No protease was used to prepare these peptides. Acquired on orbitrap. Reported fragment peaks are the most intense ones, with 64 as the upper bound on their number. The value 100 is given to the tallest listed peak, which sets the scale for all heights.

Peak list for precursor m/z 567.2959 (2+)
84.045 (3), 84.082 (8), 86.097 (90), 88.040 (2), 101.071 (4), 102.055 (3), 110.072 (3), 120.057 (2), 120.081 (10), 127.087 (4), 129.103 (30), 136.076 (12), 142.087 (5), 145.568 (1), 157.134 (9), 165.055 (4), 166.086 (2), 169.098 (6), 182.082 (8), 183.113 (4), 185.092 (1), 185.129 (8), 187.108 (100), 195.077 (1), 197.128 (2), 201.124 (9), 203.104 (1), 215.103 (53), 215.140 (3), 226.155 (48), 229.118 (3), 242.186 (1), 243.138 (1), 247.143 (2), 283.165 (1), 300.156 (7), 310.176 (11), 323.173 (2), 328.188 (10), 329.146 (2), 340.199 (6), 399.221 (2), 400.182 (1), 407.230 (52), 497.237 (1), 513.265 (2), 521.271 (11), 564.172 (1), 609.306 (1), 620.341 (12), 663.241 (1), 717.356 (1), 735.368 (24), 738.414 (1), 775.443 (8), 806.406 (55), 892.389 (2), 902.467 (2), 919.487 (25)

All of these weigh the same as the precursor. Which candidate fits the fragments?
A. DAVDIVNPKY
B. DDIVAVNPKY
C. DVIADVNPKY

Pick C, DVIADVNPKY. For the b and y ions, the match counts are 5 for A, 5 for B and 11 for C.

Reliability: 99%
Annotated peaks: {"84.082": "imm(K-NH3)", "86.097": "imm(L/I)", "88.040": "a1", "136.076": "imm(Y)", "157.134": "int IA-CO", "182.082": "y1", "185.129": "int IA", "187.108": "a2", "215.103": "b2", "226.155": "int PK", "300.156": "int IAD", "310.176": "y2", "328.188": "b3", "329.146": "int DVN", "340.199": "int NPK", "399.221": "b4", "400.182": "int ADVN", "407.230": "y3", "521.271": "y4", "620.341": "y5", "717.356": "y6-H2O", "735.368": "y6", "806.406": "y7", "902.467": "y8-NH3", "919.487": "y8"}